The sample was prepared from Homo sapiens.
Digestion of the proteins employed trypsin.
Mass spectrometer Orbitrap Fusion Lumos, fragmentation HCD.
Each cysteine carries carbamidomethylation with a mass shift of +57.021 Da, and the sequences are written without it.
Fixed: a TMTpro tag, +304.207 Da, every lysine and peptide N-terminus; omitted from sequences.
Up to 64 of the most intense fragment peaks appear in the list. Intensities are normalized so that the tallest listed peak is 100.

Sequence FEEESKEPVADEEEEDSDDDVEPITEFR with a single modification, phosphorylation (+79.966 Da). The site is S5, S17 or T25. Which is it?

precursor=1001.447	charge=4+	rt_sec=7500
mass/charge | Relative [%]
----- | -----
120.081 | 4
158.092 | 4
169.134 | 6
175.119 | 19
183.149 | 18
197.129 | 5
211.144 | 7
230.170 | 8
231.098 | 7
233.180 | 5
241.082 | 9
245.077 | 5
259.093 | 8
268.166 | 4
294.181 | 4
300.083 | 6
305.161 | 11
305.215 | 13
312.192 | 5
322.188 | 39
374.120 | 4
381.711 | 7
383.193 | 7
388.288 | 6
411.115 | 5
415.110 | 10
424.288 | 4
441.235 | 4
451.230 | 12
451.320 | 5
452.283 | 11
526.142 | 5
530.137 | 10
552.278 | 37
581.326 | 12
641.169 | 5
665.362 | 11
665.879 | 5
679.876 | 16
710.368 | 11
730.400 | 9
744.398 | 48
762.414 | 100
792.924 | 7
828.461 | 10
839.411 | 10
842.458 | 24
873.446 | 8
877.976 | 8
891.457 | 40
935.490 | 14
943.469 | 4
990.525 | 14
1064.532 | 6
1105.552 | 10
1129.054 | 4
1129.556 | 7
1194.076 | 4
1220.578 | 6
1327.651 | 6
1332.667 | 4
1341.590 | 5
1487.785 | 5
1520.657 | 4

The site is S17, that is, FEEESKEPVADEEEEDS(ph)DDDVEPITEFR. A fit to y4 at 552.278, y6 at 762.414 and y7 at 891.457 is obtained with S17 and not with T25. Take b6++ at 679.876, b9++ at 842.458 and b11++ at 935.490: this evidence fits S17 and not S5.

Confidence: 0.99
Interpreted peaks: 120.08 [imm(F)] | 158.09 [y1-NH3] | 169.13 [internal-PV-CO] | 175.12 [y1] | 183.15 [internal-PI-CO] | 197.13 [internal-PV] | 211.14 [internal-PI] | 231.10 [internal-TE] | 241.08 [internal-EE-H2O] | 245.08 [internal-DE] | 259.09 [internal-EE] | 268.17 [internal-PVA] | 294.18 [internal-PIT-H2O] | 305.16 [y2-NH3] | 305.22 [whole tag] | 312.19 [internal-PIT] | 322.19 [y2] | 374.12 [internal-DEE] | 381.71 [y6++] | 383.19 [internal-PVAD] | 424.29 [a1] | 441.24 [internal-EPIT] | 451.23 [y3] | 452.28 [b1] | 552.28 [y4] | 581.33 [b2] | 665.36 [y5] | 679.88 [b6++] | 710.37 [b3] | 744.40 [b7++] | 762.41 [y6] | 792.92 [b8++] | 839.41 [b4] | 842.46 [b9++] | 873.45 [y7-H2O] | 877.98 [b10++] | 891.46 [y7] | 935.49 [b11++] | 990.53 [y8] | 1064.53 [b13++] | 1105.55 [y9] | 1129.05 [b14++] | 1129.56 [b14++ iso1] | 1220.58 [y10] | 1487.79 [b7]